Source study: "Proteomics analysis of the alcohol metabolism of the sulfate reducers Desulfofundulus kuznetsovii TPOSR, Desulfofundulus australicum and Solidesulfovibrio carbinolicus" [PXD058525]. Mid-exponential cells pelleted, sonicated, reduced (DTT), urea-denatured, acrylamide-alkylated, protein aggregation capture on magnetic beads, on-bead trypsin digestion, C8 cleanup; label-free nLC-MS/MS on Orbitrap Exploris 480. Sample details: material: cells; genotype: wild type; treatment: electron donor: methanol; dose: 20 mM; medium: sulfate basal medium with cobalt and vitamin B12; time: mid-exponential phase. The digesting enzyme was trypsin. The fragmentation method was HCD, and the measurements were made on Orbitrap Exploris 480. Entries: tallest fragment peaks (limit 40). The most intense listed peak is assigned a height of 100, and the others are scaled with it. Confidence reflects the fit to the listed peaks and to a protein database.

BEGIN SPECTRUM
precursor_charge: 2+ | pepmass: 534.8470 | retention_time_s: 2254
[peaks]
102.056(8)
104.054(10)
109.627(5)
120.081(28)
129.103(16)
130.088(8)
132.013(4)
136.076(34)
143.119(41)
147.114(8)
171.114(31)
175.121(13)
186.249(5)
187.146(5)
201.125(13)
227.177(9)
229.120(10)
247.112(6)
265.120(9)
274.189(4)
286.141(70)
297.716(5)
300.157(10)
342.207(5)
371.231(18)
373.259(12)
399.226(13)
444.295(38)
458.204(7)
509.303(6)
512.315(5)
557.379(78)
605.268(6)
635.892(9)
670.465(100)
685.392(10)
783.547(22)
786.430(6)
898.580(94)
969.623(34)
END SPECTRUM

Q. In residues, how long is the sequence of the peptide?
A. 10 residues.

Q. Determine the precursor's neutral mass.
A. 1067.679 Da, the result of (m/z minus 1.00728) times 2.

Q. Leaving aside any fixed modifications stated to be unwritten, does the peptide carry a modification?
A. No modifications to list.

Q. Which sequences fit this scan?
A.
1. VADILLAVVR (99%)

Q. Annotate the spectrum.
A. [(175.121, "y1"), (274.189, "y2"), (373.259, "y3"), (444.295, "y4"), (557.379, "y5"), (670.465, "y6"), (783.547, "y7"), (898.580, "y8"), (969.623, "y9"), (171.114, "b2"), (286.141, "b3"), (399.226, "b4"), (512.315, "b5"), (143.119, "a2"), (371.231, "a4"), (201.125, "internal DI-CO"), (227.177, "internal IL"), (229.120, "internal DI"), (300.157, "internal ADI"), (342.207, "internal DIL")]

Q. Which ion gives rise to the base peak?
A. The peak at m/z 670.465 comes from y6, that is, the last 6 residues (LLAVVR), charge 1+.

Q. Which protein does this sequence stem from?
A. diguanylate cyclase (C3Y92_18660, A0A4P6HPD5, Solidesulfovibrio carbinolicus), residues 466 to 475.

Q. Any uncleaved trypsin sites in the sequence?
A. No.